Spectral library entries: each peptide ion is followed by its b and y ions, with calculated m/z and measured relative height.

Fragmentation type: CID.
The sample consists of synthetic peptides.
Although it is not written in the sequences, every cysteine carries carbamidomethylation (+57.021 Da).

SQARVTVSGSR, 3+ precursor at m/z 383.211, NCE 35
'160.0899': 2 [y3(2+)]
'175.1190': 44 [y1]
'203.6059': 117 [y4(2+)]
'216.0979': 198 [b2]
'222.1217': 12 [b4(2+)]
'253.1401': 77 [y5(2+)]
'262.1510': 37 [y2]
'271.6559': 21 [b5(2+)]
'287.1350': 22 [b3]
'303.6639': 43 [y6(2+)]
'319.1725': 219 [y3]
'322.1797': 184 [b6(2+)]
'353.1981': 17 [y7(2+)]
'371.7140': 862 [b7(2+)]
'406.2045': 703 [y4]
'415.2299': 108 [b8(2+)]
'431.2487': 77 [y8(2+)]
'443.2361': 48 [b4]
'466.7672': 999 [y9(2+)]
'487.2567': 13 [b10(2+)]
'505.2729': 178 [y5]
'542.3045': 46 [b5]
'606.3206': 26 [y6]
'643.3522': 98 [b6]
'705.3890': 2 [y7]
'742.4206': 52 [b7]

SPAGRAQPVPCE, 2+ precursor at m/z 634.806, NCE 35
'185.0921': 1 [b2]
'256.1292': 2 [b3]
'308.0911': 48 [y2]
'313.1506': 1 [b4]
'334.6774': 1 [b7(2+)]
'383.2037': 2 [b8(2+)]
'405.1439': 698 [y3]
'432.7379': 7 [b9(2+)]
'469.2518': 8 [b5]
'478.7346': 1 [y8(2+)]
'481.2643': 14 [b10(2+)]
'504.2122': 8 [y4]
'507.2453': 2 [y9(2+)]
'540.2889': 18 [b6]
'542.7639': 5 [y10(2+)]
'561.2797': 77 [b11(2+)]
'591.2902': 6 [y11(2+)]
'601.2650': 155 [y5]
'668.3475': 241 [b7]
'729.3236': 10 [y6]
'765.4002': 10 [b8]
'800.3607': 4 [y7]
'864.4686': 999 [b9]
'956.4619': 2 [y8]
'961.5214': 4 [b10]
'1013.4833': 11 [y9]
'1084.5204': 6 [y10]
'1121.5520': 2 [b11]

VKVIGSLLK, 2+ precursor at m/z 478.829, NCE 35
'147.1128': 14 [y1]
'228.1707': 231 [b2]
'249.1759': 2 [b5(2+)]
'259.1708': 1 [y5(2+)]
'260.1969': 17 [y2]
'327.2391': 117 [b3]
'349.2340': 4 [b7(2+)]
'365.2471': 4 [y7(2+)]
'373.2809': 18 [y3]
'405.7760': 6 [b8(2+)]
'429.2946': 228 [y8(2+)]
'440.3231': 74 [b4]
'460.3130': 44 [y4]
'497.3446': 9 [b5]
'517.3344': 205 [y5]
'584.3766': 11 [b6]
'630.4185': 410 [y6]
'697.4607': 24 [b7]
'729.4869': 999 [y7]
'810.5447': 81 [b8]
'857.5818': 9 [y8]

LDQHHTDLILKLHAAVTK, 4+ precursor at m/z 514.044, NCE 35
'147.1128': 46 [y1]
'174.1181': 11 [y3(2+)]
'209.4589': 34 [y6(3+)]
'211.1031': 113 [b5(3+)]
'229.1183': 215 [b2]
'245.1552': 72 [y5(2+)]
'247.1535': 111 [y7(3+)]
'248.1605': 152 [y2]
'283.1280': 74 [b7(3+)]
'313.6847': 160 [y6(2+)]
'316.1510': 56 [b5(2+)]
'327.5466': 70 [y9(3+)]
'347.2289': 93 [y3]
'357.1768': 180 [b3]
'358.5173': 115 [b9(3+)]
'365.2412': 173 [y10(3+)]
'366.6748': 188 [b6(2+)]
'370.2267': 222 [y7(2+)]
'396.2120': 84 [b10(3+)]
'402.9359': 280 [y11(3+)]
'418.2660': 146 [y4]
'424.1883': 403 [b7(2+)]
'434.2742': 289 [y8(2+)]
'438.9103': 422 [b11(3+)]
'441.2783': 244 [y12(3+)]
'474.9608': 588 [y13(3+)]
'476.6050': 588 [b12(3+)]
'480.7303': 466 [b8(2+)]
'489.3031': 921 [y5]
'490.8162': 963 [y9(2+)]
'520.6471': 122 [y14(3+)]
'522.2913': 99 [b13(3+)]
'537.2723': 249 [b9(2+)]
'547.3582': 392 [y10(2+)]
'566.3334': 616 [y15(3+)]
'593.8144': 389 [b10(2+)]
'626.3621': 496 [y6]
'631.2947': 438 [b5]
'636.3548': 643 [b17(3+)]
'647.3619': 999 [y17(3+)]
'657.8619': 543 [b11(2+)]
'661.4138': 475 [y12(2+)]
'711.9376': 193 [y13(2+)]
'714.4039': 260 [b12(2+)]
'732.3423': 132 [b6]
'739.4461': 214 [y7]
'780.4670': 251 [y14(2+)]
'818.4519': 31 [b14(2+)]
'847.3693': 135 [b7]
'867.5411': 76 [y8]
'903.5047': 101 [b16(2+)]
'960.4534': 44 [b8]
'980.6251': 12 [y9]
'1073.5375': 54 [b9]
'1093.7092': 11 [y10]
'1186.6215': 12 [b10]
'1559.9268': 3 [y14]

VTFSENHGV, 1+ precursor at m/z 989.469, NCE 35
'312.1666': 83 [y3]
'348.1918': 16 [b3]
'426.2096': 102 [y4]
'435.2238': 12 [b4]
'555.2521': 25 [y5]
'564.2664': 13 [b5]
'642.2842': 186 [y6]
'678.3093': 59 [b6]
'789.3526': 225 [y7]
'815.3682': 999 [b7]
'872.3897': 475 [b8]
'890.4003': 185 [y8]

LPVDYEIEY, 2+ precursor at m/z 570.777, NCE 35
'182.0812': 361 [y1]
'211.1441': 10 [b2]
'310.2125': 75 [b3]
'311.1237': 305 [y2]
'424.2078': 186 [y3]
'425.2395': 53 [b4]
'553.2504': 999 [y4]
'588.3028': 42 [b5]
'716.3137': 12 [y5]
'717.3454': 41 [b6]
'830.4294': 128 [b7]
'831.3407': 215 [y6]
'930.4091': 37 [y7]
'959.4720': 812 [b8]
'1027.4619': 2 [y8]